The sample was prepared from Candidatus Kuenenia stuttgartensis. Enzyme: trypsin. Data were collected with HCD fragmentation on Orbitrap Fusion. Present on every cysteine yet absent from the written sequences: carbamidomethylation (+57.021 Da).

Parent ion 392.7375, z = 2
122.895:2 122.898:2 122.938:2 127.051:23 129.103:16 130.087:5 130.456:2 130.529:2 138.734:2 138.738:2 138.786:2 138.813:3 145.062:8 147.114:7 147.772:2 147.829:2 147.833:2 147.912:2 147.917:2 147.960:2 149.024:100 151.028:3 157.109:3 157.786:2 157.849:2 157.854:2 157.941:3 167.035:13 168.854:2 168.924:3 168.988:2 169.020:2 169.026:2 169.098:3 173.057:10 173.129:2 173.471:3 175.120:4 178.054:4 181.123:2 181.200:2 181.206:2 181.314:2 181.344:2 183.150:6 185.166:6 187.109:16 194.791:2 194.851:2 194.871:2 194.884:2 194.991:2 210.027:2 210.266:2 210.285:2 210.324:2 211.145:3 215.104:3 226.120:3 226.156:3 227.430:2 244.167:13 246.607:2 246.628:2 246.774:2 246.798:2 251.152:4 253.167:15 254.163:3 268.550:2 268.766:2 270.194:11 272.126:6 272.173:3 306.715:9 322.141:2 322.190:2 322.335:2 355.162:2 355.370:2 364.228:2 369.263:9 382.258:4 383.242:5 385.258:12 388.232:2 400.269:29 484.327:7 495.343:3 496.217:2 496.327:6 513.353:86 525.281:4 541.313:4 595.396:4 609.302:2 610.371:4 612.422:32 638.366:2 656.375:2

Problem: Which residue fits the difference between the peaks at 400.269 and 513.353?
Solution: The separation is 113.084, consistent with leucine or isoleucine (L/I) at residue mass 113.084.

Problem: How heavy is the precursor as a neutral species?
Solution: 783.460 Da, i.e. (m/z − 1.00728) × 2.

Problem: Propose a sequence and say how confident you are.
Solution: GDVIRPK [0.99]

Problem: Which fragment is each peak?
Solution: 129.103 (y1-H2O), 130.087 (y1-NH3), 145.062 (a2), 147.114 (y1), 173.057 (b2), 226.156 (y2-H2O), 244.167 (y2), 272.126 (b3), 306.715 (y5^2), 364.228 (y6^2), 369.263 (internal-VIR), 382.258 (y3-H2O), 383.242 (y3-NH3), 400.269 (y3), 495.343 (y4-H2O), 496.327 (y4-NH3), 513.353 (y4), 541.313 (b5), 595.396 (y5-NH3), 610.371 (a6), 612.422 (y5), 638.366 (b6)

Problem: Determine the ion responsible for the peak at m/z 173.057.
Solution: m/z 173.057 represents b2, namely the first 2 residues (GD), charge 1+.

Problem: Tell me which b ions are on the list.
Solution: b2, b3, b5 and b6.

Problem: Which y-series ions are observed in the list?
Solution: y1, y2, y3, y4, y5 and y6.